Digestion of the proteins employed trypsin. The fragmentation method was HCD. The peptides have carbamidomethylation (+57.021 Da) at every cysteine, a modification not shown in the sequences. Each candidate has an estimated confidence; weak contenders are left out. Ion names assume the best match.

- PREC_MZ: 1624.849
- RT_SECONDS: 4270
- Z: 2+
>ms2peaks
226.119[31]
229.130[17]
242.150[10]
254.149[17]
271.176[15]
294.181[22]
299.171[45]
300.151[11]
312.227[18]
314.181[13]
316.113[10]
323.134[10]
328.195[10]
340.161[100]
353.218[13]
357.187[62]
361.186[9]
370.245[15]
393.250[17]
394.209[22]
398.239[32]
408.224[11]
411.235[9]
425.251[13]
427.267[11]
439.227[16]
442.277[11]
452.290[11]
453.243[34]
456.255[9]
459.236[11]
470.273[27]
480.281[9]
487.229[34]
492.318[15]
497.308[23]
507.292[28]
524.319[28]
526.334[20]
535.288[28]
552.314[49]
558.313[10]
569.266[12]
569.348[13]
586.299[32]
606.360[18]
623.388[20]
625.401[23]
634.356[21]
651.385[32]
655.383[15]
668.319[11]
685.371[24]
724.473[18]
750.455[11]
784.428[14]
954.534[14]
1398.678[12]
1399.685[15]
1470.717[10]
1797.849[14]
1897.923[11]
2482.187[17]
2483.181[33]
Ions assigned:
340.16: b(3)-NH3
357.19: b(3)
552.31: b(5)-NH3
299.17: int GQL
487.23: int PQNF
453.24: b(4)-NH3
2483.18: y(22) isotope
651.39: b(6)-NH3
586.30: int PQNFV
398.24: int GQLV
470.27: b(4)
685.37: int PQNFVV
294.18: y(2)
312.23: int LVV
393.25: y(3)
229.13: b(2)
2482.19: y(22)
439.23: int VPQN
655.38: y(5)
492.32: y(4)
1399.69: y(12) isotope
1797.85: y(16)
954.53: y(8)
784.43: y(6)
569.35: b(5)
1398.68: y(12)
442.28: a(4)
750.46: b(7)-NH3
316.11: int GEE
361.19: int NFV
Possible identities:
1. K(carb)GQLVVVPQNFVVAEQAGEEEGLEYVVFK - 0.40
Neutral mass: 3247.683 Da